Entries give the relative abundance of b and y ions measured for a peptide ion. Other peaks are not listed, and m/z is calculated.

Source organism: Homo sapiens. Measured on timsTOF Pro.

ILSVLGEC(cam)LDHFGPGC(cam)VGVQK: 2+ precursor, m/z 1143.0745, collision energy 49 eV
275.1714   41 = y2
314.2074   12 = b3
413.2758   76 = b4
431.2613   94 = y4
526.3599   46 = b5
530.3297   47 = y5
712.4240   13 = b7
844.4346   26 = y8
872.4546   100 = b8
901.4560   38 = y9
1048.5244   26 = y10
1100.5657   40 = b10
1185.5834   36 = y11
1237.6245   12 = b11
1300.6102   39 = y12
1413.6943   32 = y13

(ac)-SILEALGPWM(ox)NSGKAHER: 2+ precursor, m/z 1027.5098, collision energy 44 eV
243.1339   100 = b2
356.2180   43 = b3
485.2606   34 = b4
726.4033   27 = b7
1328.6165   15 = y11
1357.6456   22 = b12
1569.7590   7 = y14

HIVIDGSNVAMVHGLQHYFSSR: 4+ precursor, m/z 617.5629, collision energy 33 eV
251.1503   42 = b2
262.1510   8 = y2
318.1792   19 = b6(2+)
330.1610   29 = y5(2+)
349.1830   12 = y3
350.2187   52 = b3
361.6952   8 = b7(2+)
463.3027   31 = b4
468.2509   51 = b9(2+)
496.2514   44 = y4
519.2618   8 = y8(2+)
547.7725   28 = y9(2+)
578.3297   41 = b5
616.3020   100 = y10(2+)
618.8239   23 = b12(2+)
635.3511   31 = b6
659.3148   19 = y5
665.8362   31 = y11(2+)
722.3832   22 = b7
731.3564   15 = y12(2+)
766.8750   23 = y13(2+)
796.3737   33 = y6
816.4092   14 = y14(2+)
836.4261   37 = b8
836.4354   27 = b16(2+)
924.4323   29 = y7
935.4945   7 = b9
945.4574   14 = y17(2+)
1002.9709   8 = y18(2+)
1006.5316   16 = b10
1037.5164   13 = y8
1094.5377   25 = y9
1137.5721   17 = b11
1231.5967   18 = y10
1236.6405   9 = b12
1330.6650   10 = y11
1532.7427   13 = y13

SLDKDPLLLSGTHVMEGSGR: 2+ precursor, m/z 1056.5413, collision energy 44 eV
376.1939   52 = y4
505.2365   21 = y5
559.2722   58 = b5
636.2770   60 = y6
656.3250   50 = b6
735.3454   25 = y7
872.4043   81 = y8
882.4931   23 = b8
1082.6093   100 = b10
1117.5055   65 = y11
1230.5896   42 = y12
1343.6736   56 = y13

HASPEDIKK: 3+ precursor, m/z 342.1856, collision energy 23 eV
209.1033   98 = b2
275.2078   100 = y2
296.1353   94 = b3
388.2918   53 = y3
503.3188   51 = y4
522.2307   38 = b5
632.3614   27 = y5
729.4141   35 = y6

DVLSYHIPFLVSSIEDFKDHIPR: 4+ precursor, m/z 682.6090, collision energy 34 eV
215.1026   35 = b2
272.1717   16 = y2
319.1745   20 = y5(2+)
328.1867   16 = b3
383.2219   15 = y6(2+)
385.2558   33 = y3
415.2187   32 = b4
456.7561   51 = y7(2+)
463.2425   20 = b8(2+)
514.2696   22 = y8(2+)
522.3147   100 = y4
536.7767   21 = b9(2+)
578.2820   7 = b5
578.7909   30 = y9(2+)
593.3188   22 = b10(2+)
635.3329   36 = y10(2+)
637.3416   28 = y5
678.8489   53 = y11(2+)
686.3690   30 = b12(2+)
715.3409   34 = b6
722.3650   83 = y12(2+)
729.8850   13 = b13(2+)
765.4366   21 = y6
771.8992   55 = y13(2+)
786.4271   9 = b14(2+)
828.4250   40 = b7
828.4412   35 = y14(2+)
901.9754   20 = y15(2+)
908.4618   14 = b16(2+)
912.5050   33 = y7
925.4778   7 = b8
950.5018   28 = y16(2+)
1007.0438   20 = y17(2+)
1027.5320   12 = y8
1072.5463   23 = b9
1075.5732   21 = y18(2+)
1156.5746   16 = y9
1157.1050   9 = y19(2+)
1185.6302   7 = b10
1269.6586   13 = y10
1284.6987   16 = b11
1356.6907   9 = y11
1371.7307   5 = b12
1443.7227   22 = y12
1542.7911   7 = y13